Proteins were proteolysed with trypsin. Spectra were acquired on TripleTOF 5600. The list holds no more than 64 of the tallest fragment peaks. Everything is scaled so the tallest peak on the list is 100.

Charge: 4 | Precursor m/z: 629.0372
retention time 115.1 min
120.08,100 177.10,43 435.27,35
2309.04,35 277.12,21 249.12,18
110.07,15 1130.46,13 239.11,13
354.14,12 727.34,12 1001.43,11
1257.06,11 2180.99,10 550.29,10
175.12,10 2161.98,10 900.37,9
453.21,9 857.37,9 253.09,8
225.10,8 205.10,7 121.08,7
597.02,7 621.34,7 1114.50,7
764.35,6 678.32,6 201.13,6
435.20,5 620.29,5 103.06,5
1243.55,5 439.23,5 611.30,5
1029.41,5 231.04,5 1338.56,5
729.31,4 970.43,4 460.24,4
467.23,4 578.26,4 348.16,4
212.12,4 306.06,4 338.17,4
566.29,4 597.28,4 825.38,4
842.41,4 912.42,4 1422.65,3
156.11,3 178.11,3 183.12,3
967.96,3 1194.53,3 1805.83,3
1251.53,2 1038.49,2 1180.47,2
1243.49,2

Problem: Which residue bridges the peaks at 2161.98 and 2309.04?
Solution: The gap is 147.06, which matches phenylalanine (F), residue mass 147.07.

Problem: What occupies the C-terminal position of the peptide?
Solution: Arginine, i.e. R.

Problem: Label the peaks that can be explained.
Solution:
175.12  y1 +R
435.27  y3 +FL
550.29  y4 +D
621.34  y5 +A
1029.41  y6 +C(+305.07)
1130.46  y7 +T
1243.55  y8 +L
678.32  y15^3
2161.98  y16 +E
2309.04  y17 +F
205.10  b2 +GF
177.10  a2
1257.06  prec^2
225.10  internal SH
239.11  internal TH
249.12  internal FE-28
253.09  internal HD
277.12  internal FE
354.14  internal THD
439.23  internal SHLT
453.21  internal VTHD
467.23  internal EVTH
110.07  immonium H
120.08  immonium F

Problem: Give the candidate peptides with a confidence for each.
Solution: GFFEVTHDISHLTC(+305.07)ADFLR (90%)

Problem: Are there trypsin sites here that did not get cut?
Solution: No missed cleavages.